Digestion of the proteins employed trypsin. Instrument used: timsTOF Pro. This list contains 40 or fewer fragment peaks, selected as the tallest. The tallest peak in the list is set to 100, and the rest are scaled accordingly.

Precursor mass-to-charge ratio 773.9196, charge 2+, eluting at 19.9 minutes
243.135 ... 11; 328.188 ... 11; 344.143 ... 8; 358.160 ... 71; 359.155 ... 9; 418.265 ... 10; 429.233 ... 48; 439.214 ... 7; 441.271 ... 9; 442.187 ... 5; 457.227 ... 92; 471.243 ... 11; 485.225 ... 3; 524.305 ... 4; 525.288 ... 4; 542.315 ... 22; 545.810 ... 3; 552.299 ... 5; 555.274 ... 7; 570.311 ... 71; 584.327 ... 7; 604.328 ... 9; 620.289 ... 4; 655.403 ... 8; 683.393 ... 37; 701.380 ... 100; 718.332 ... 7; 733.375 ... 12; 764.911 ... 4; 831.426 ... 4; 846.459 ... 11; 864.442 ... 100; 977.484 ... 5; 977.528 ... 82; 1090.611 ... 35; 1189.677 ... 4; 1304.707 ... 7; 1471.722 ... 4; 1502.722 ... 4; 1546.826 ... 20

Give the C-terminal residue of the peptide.
Lysine (K).

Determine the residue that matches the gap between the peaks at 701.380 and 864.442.
The observed gap, 163.062, agrees with the residue mass of tyrosine (Y), 163.063.

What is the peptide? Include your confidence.
LEDVIIYPGESALK, probability 0.99

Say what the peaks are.
b2+ at 243.135; DVI internal at 328.188; EDV internal at 344.143; b3+ at 358.160; y4+ at 418.265; a4+ at 429.233; b4-H2O+ at 439.214; DVII internal at 441.271; b4+ at 457.227; a5+ at 542.315; y10++ at 545.810; b5-H2O+ at 552.299; PGESAL internal at 555.274; b5+ at 570.311; y6+ at 604.328; a6+ at 655.403; b6+ at 683.393; y7+ at 701.380; p-H2O++ at 764.911; b7+ at 846.459; y8+ at 864.442; y9+ at 977.528; y10+ at 1090.611; y11+ at 1189.677; y12+ at 1304.707; p+ at 1546.826

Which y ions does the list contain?
y4, y6, y7, y8, y9, y10, y11 and y12.

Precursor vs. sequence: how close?
The error is -2.8 ppm, given a calculated m/z of 773.9218.

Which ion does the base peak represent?
m/z 864.442 is assigned as y8+, that is, the last 8 residues (YPGESALK), charge 1+.